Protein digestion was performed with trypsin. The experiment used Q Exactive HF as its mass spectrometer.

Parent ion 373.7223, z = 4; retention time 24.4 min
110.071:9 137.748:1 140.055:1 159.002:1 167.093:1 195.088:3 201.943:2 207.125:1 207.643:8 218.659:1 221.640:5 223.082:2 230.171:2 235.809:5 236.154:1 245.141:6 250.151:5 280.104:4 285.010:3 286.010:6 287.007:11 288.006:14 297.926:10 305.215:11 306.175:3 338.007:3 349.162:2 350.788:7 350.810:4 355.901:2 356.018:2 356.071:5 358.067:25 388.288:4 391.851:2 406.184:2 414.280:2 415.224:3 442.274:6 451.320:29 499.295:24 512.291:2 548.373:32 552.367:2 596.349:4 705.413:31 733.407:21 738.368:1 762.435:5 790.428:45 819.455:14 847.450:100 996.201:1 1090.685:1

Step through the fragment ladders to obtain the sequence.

The precursor sits at m/z 373.7223 with charge 4+, so the neutral mass is 1490.860 Da.

With a proton (1.007) as the starting point, the b ladder from the N-terminus reads:
b1 442.274: +441.267 = H with the terminal +304.21
b2 499.295: +57.021 = G
b3 596.349: +97.054 = P
b4 733.407: +137.058 = H
b5 790.428: +57.021 = G
b6 847.450: +57.022 = G
MH+ - H2O - last b ion: 626.41 = an open gap

Putting the steps together: [TMTpro]-HGPHGG<626.41>. This is not a full sequence.

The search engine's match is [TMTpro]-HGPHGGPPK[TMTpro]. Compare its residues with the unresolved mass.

Gap 626.41 -> PPK[TMTpro] (626.408)
Calculated mass 1490.860 Da; observed 1490.860 Da.

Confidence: 99%
Annotated peaks: 451.320 [y1 +K[TMTpro]]; 548.373 [y2 +P]; 442.274 [b1 +[TMTpro]-H]; 221.640 [b1^2]; 499.295 [b2 +G]; 250.151 [b2^2]; 596.349 [b3 +P]; 733.407 [b4 +H]; 245.141 [b4^3]; 790.428 [b5 +G]; 847.450 [b6 +G]; 415.224 [b6-H2O^2]; 414.280 [a1]; 705.413 [a4]; 762.435 [a5]; 819.455 [a6]; 167.093 [HG-CO internal]; 195.088 [HG internal]; 349.162 [GPHG internal]; 110.071 [immonium H]; 305.215 [intact tag]